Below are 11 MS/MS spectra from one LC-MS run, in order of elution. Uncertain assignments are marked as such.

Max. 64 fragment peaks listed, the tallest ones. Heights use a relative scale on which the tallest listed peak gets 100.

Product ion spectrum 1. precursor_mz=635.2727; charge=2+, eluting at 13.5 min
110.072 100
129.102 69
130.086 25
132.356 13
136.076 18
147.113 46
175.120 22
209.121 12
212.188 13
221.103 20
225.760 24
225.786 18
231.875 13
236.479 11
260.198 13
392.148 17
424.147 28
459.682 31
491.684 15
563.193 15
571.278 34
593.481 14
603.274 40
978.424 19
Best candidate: not identified
Neutral mass: 1268.531 Da

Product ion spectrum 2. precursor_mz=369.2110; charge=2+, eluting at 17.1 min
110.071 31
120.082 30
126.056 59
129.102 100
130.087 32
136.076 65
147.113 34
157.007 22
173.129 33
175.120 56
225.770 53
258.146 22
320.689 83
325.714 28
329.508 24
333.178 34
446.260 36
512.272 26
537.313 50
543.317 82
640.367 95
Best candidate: none found
Neutral mass: 736.407 Da

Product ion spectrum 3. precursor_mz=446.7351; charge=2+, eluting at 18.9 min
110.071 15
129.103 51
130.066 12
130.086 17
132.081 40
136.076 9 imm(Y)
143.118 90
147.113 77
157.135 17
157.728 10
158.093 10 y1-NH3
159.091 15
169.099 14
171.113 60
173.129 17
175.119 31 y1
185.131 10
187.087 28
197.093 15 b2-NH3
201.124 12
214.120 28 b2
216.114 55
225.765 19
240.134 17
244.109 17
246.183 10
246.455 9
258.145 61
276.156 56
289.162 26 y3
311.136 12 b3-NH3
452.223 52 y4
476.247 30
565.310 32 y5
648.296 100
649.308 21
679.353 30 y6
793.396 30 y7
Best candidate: VNNLYGGR (prob. 98%)
Mods: none
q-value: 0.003
Neutral mass: 891.456 Da

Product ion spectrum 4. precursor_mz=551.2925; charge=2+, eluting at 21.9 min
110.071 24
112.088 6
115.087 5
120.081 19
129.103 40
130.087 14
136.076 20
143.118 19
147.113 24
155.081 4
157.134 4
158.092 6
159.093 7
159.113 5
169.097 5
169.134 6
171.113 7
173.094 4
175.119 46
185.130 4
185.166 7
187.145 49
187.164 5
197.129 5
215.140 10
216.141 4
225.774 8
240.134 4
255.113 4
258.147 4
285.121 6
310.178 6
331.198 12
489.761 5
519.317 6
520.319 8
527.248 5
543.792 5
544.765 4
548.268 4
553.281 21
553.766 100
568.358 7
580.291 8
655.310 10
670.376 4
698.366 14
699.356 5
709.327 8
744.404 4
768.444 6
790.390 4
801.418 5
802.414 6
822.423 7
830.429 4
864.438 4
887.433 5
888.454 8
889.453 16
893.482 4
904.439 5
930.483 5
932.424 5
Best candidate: unknown
Neutral mass: 1100.570 Da

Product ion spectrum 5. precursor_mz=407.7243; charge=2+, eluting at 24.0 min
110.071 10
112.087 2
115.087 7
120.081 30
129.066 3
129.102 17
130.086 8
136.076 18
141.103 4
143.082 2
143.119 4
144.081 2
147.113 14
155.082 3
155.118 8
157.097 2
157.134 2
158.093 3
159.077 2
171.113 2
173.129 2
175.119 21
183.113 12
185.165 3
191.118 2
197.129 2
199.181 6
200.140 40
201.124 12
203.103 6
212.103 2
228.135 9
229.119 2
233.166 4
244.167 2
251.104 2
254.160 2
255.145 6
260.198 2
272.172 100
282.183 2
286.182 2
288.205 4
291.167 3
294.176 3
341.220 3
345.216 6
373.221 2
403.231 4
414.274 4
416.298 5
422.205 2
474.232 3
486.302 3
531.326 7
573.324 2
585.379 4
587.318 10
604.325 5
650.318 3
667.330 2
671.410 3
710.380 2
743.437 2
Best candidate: no peptide assigned
Neutral mass: 813.434 Da

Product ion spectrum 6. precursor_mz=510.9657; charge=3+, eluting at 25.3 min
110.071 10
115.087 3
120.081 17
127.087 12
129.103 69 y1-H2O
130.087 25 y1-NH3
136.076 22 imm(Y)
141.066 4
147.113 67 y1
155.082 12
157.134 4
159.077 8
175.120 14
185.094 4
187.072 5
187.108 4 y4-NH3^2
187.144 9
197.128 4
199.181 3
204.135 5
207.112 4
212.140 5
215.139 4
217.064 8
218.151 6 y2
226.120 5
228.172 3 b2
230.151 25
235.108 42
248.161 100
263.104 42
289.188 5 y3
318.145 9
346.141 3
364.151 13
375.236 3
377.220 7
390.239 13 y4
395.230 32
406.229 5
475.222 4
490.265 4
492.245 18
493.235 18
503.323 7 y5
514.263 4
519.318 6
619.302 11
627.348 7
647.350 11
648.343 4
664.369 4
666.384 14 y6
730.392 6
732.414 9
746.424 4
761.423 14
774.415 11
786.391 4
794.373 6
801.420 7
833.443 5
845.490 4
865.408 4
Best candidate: VKKPDPSIYITAAK (prob. 98%)
Mods: none
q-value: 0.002
Neutral mass: 1529.875 Da

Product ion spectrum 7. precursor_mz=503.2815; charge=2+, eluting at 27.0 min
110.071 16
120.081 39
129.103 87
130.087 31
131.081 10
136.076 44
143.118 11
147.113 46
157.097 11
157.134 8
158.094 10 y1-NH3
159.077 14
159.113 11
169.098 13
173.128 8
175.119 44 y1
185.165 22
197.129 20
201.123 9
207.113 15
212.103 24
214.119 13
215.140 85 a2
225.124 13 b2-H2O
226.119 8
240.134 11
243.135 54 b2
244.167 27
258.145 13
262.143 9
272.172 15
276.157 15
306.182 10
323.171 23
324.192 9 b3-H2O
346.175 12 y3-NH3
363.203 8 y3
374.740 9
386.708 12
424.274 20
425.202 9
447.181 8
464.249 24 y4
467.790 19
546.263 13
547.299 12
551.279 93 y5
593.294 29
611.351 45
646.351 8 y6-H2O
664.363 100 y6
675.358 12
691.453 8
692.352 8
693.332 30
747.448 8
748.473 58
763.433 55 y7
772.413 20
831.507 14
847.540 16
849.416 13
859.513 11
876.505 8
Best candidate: ELVLSTTSR (prob. 99%)
Mods: none
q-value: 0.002
Neutral mass: 1004.548 Da

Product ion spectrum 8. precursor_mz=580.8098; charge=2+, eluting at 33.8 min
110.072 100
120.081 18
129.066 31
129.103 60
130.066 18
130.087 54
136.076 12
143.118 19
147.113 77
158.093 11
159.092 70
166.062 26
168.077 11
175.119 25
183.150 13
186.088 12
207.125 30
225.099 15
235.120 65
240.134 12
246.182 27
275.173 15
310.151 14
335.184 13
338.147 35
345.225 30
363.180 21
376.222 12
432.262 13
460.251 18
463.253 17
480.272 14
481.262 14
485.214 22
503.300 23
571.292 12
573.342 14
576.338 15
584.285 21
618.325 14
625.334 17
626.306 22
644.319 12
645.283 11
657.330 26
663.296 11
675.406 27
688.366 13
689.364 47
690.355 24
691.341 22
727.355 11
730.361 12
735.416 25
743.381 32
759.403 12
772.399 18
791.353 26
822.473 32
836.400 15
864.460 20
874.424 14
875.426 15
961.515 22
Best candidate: no confident match
Neutral mass: 1159.605 Da

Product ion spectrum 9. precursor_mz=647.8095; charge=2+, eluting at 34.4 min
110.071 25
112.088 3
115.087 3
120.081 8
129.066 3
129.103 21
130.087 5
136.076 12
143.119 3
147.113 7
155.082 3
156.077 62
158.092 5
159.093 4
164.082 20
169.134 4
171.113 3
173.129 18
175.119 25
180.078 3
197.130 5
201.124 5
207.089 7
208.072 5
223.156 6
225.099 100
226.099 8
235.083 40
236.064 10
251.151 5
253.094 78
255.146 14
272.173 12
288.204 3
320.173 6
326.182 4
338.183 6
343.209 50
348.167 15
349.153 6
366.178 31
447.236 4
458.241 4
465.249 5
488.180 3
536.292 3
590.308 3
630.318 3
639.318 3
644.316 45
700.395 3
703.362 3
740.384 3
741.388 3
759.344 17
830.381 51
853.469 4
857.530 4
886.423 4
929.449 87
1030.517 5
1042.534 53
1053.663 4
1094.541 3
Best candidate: no peptide assigned
Neutral mass: 1293.604 Da

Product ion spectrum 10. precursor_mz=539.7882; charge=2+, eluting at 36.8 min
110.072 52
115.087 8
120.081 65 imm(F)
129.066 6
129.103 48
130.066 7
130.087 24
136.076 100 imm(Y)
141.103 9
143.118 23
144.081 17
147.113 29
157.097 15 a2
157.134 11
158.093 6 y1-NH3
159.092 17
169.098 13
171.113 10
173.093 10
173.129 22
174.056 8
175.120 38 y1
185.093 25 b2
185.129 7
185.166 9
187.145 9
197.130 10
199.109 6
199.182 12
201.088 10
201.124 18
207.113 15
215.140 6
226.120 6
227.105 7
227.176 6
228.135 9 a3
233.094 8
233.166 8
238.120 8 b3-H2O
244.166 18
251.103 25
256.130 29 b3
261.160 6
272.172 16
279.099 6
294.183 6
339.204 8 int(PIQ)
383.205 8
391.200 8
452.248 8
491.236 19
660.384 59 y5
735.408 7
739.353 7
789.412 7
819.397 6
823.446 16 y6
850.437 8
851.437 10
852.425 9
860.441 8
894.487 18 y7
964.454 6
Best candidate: SPAYPIQFR (prob. 65%); or something unlisted (prob. 35%)
Neutral mass: 1077.562 Da

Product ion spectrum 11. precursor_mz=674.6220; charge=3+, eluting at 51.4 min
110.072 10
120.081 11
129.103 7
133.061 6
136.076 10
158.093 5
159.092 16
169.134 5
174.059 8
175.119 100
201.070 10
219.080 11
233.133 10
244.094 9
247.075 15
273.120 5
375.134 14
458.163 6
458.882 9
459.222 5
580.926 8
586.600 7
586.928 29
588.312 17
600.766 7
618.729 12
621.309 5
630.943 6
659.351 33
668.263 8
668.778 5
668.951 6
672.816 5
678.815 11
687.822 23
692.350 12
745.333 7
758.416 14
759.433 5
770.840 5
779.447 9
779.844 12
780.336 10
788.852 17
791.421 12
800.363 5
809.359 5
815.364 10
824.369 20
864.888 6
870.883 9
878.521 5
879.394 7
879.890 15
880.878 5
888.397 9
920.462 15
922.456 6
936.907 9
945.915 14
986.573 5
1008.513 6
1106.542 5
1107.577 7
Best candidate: unidentified
Neutral mass: 2020.844 Da

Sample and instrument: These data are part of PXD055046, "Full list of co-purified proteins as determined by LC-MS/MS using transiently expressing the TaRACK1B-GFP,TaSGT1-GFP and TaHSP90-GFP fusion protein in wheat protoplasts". The sample is from Triticum aestivum. Protoplasts harvested 16 h after transfection, lysed, immunoprecipitated on beads, glycine elution; SDS lysis, overnight trypsin digestion, C18 desalting; nanoLC (Easy nLC) Q Exactive LC-MS/MS, data-dependent acquisition. Sample details: material: protoplasts; genotype: transient expression of TaSGT1-GFP; treatment: bait TaSGT1-GFP; time: 16 h after transfection; extract: immunoprecipitation eluate. Cleavage enzyme: trypsin. Fragmented by HCD.